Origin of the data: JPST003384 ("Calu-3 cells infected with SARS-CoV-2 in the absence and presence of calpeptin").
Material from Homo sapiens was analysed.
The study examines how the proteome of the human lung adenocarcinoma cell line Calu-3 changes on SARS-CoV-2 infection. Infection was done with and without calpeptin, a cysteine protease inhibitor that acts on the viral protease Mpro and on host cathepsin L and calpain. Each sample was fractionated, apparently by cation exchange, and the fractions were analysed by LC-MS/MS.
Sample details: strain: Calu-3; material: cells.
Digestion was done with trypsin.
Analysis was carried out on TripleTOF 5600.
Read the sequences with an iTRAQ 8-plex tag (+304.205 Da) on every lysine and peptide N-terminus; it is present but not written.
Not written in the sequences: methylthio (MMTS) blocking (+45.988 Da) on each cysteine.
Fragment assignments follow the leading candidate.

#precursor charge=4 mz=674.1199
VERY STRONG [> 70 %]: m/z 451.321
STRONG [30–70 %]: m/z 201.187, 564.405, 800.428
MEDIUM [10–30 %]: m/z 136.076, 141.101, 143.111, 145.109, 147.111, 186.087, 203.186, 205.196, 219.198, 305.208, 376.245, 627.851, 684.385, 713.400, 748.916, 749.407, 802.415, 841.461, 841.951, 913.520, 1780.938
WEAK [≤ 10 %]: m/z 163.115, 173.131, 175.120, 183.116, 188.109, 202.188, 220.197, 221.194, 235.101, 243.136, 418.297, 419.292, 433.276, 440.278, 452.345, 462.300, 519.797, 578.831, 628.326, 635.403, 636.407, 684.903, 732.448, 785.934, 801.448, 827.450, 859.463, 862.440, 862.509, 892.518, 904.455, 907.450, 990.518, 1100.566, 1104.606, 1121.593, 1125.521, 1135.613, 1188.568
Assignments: y1 (451.32), y2 (564.41), y3 (713.40), y4 (800.43), y5 (913.52), b1 (376.25), b3^2+ (462.30), b4^2+ (519.80), b6^2+ (627.85), b7^2+ (684.39), b8^2+ (748.92), b10^2+ (841.46), b11 (1780.94)
Leading candidate: AKDDSELEGQVISCLK (very high, 99%)
Modified residues: only the fixed ones; Monoisotopic mass: 2692.4544 Da; Mass error: -1.4 ppm; Intensity explained: 39%; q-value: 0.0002; Protein: Golgi apparatus protein 1 (GLG1, Q92896); Location: 957-972; Residues the ladder does not order: K2-D3, S5-E6, G9-Q10